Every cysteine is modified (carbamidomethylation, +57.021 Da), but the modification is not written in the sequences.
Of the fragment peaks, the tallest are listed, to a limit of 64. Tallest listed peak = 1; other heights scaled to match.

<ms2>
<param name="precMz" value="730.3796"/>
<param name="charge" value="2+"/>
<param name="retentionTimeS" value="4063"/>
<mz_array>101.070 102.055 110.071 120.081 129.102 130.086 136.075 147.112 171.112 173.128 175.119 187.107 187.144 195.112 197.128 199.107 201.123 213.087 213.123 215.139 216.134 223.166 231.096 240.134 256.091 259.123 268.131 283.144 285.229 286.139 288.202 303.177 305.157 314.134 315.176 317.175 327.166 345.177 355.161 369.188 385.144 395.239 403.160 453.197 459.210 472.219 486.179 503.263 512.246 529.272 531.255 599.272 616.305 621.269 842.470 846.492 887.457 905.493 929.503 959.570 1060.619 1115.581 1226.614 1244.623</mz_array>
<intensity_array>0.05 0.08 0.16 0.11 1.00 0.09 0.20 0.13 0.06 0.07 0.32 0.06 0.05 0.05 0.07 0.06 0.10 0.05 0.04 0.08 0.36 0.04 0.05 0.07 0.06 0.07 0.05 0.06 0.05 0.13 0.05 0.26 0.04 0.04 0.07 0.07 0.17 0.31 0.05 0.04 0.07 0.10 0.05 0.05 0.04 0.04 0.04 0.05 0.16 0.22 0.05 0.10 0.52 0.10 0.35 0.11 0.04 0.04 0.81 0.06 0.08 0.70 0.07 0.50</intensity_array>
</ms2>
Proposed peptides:
1. SKEWSLISPEQR (prob. 99%)
Modifications: none; Molecular formula: C64H102N18O21; Calculated monoisotopic mass: 1458.7467 Da; Mass error: -1.4 ppm; Share of listed intensity explained: 59%; Cleavages seen: 8 of 11; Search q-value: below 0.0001
Marked peaks: 101.070 = immonium Q, 102.055 = immonium E, 173.128 = SL-CO internal, 175.119 = y1, 199.107 = b2-NH3, 201.123 = SL internal, 216.134 = b2, 303.177 = y2, 314.134 = SPE internal, 327.166 = b3-H2O, 345.177 = b3, 355.161 = PEQ internal, 403.160 = EWS internal, 503.263 = a4, 512.246 = y4-NH3, 529.272 = y4, 531.255 = b4, 599.272 = y5-NH3, 616.305 = y5, 842.470 = y7, 929.503 = y8, 1115.581 = y9, 1226.614 = y10-H2O, 1244.623 = y10

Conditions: The sample originates from Schistosoma mansoni. Conditions of this sample: material: male posterior third (back end); time: adult, 45 days after mouse infection; sex: male. The sample was digested using trypsin.